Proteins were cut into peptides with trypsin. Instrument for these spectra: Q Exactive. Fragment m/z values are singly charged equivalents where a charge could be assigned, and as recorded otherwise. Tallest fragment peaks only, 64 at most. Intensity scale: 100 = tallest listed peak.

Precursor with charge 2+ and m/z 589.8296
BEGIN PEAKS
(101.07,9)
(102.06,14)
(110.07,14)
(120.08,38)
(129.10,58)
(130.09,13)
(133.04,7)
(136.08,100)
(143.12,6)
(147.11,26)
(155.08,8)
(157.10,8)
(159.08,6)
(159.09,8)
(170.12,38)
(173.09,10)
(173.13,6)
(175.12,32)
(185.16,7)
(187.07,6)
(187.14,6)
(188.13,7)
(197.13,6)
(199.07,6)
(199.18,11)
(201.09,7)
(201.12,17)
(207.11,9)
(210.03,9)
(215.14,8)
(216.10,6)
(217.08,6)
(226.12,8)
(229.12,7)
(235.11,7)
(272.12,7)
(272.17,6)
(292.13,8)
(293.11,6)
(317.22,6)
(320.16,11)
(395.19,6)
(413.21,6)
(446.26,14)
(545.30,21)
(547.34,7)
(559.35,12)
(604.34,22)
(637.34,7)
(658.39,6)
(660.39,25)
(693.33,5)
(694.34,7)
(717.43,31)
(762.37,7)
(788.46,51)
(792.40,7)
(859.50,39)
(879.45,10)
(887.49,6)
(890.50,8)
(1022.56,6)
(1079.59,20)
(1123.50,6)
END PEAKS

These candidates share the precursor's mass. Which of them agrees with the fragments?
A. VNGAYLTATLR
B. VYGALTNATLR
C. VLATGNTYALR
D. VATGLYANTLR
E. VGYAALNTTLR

It is E, VGYAALNTTLR. Match counts for b and y ions: 2 for A, 5 for B, 2 for C, 2 for D and 9 for E.

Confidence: high
Fragment matches:
y1 175.12
y5 604.34
y6 717.43
y7 788.46
y8 859.50
y9 1022.56
y10 1079.59
b2 157.10
b3 320.16
a2 129.10
internal-TL-CO 187.14
internal-TL-H2O 197.13
internal-YA-CO 207.11
internal-TL 215.14
internal-NT 216.10
internal-YA 235.11
internal-GYA 292.13
Imm-Y 136.08